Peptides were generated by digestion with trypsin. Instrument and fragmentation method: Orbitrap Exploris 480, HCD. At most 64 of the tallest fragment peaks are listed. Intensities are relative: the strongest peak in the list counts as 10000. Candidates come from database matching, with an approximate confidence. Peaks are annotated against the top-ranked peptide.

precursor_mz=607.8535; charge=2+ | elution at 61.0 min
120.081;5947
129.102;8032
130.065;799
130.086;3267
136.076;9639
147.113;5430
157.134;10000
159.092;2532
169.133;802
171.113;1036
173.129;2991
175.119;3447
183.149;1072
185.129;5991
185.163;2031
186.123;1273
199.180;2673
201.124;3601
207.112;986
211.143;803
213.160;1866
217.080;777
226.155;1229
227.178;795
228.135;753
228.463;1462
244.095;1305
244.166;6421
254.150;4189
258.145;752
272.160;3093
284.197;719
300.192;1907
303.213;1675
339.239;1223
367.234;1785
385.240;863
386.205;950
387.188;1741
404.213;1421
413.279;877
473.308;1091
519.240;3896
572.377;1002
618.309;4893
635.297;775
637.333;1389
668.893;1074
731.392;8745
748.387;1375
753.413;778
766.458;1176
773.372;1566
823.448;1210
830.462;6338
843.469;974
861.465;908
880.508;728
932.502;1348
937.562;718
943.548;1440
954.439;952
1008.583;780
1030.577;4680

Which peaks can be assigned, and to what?
129.102  y1-H2O
130.086  y1-NH3
147.113  y1
157.134  a2
173.129  internal LS-CO
185.129  b2
185.163  internal LV-CO
201.124  internal LS
213.160  internal LV
244.166  a3
254.150  b3-H2O
258.145  y2-H2O
272.160  b3
300.192  internal SLV
367.234  b4-H2O
385.240  b4
386.205  y3-H2O
387.188  y3-NH3
404.213  y3
413.279  internal LSLV
519.240  y4
618.309  y5
731.392  y6
830.462  y7
943.548  y8
1030.577  y9

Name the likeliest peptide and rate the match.
- ALSLVIVDQEK (0.99)
Probably co-isolated: IAVAILEETTR [z=2] - y1 175.119, b3 284.197, y5 635.297, y6 748.387, y7 861.465, y8 932.502